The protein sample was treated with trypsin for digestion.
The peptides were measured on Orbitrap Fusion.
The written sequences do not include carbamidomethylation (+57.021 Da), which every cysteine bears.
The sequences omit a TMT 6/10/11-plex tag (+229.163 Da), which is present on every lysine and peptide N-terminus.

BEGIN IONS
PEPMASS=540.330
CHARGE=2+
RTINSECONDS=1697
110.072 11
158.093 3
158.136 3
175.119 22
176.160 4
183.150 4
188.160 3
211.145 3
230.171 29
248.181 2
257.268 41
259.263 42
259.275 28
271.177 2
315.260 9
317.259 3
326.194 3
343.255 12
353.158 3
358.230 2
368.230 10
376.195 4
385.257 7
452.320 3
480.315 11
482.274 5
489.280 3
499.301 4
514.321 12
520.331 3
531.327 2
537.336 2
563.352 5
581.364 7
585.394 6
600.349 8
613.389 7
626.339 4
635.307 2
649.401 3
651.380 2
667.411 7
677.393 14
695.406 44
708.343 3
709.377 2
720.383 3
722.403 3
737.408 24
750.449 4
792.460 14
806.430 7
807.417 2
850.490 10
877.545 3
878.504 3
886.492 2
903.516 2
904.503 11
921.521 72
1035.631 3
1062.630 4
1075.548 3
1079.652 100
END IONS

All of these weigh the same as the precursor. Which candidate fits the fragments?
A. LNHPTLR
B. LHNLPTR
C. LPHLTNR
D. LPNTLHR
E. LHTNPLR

E fits best. Matching b and y ions: 4 for A, 5 for B, 3 for C, 3 for D and 10 for E.

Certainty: very strong, 99%
Ion assignments: immonium H = 110.072, y1-17 = 158.093, y1 = 175.119, intact tag = 230.171, y2-17 = 271.177, a1 = 315.260, b1 = 343.255, internal-HTN = 353.158, y3-17 = 368.230, y3 = 385.257, a2 = 452.320, b2 = 480.315, y4-17 = 482.274, y4 = 499.301, precursor-18(2+) = 531.327, b3-18 = 563.352, b3 = 581.364, y5 = 600.349, a4 = 667.411, b4-18 = 677.393, b4 = 695.406, y6-17 = 720.383, y6 = 737.408, b5 = 792.460, precursor = 1079.652